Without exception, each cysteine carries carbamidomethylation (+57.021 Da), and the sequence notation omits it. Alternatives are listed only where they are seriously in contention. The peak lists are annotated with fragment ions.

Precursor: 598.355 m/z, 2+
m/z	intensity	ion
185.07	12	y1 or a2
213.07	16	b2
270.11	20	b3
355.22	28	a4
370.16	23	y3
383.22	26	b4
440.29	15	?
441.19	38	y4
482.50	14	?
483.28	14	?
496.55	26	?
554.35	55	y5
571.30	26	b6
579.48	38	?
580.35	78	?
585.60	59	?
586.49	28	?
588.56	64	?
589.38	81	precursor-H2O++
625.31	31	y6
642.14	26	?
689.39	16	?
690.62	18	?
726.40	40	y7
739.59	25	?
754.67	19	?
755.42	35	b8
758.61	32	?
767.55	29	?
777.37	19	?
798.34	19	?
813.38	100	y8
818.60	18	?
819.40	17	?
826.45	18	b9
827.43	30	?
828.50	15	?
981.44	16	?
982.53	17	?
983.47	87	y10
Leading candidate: IVGLSTALANAR[Label:13C(6)15N(4)]
Estimated probability: 0.99
Runners-up: n/a
Mods: a heavy SILAC label on R12
Elemental formula: C45[13C]6H92N12[15N]4O16
Bond coverage: 8 of 11
Protein: Activating signal cointegrator 1 complex subunit 3 (ASCC3, Q8N3C0)
Protein positions: 1486-1497
Taxon: Homo sapiens
Observed mass: 1194.695 Da
Residues the ladder does not order: I1-V2, N10-R12

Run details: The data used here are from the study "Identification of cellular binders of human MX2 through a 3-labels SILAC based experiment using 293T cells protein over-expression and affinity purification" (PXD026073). Sample origin: Homo sapiens. Proteolysis: trypsin. The instrument in this experiment was LTQ Orbitrap Velos. MS2 resolution: low (0.5 m/z tolerance).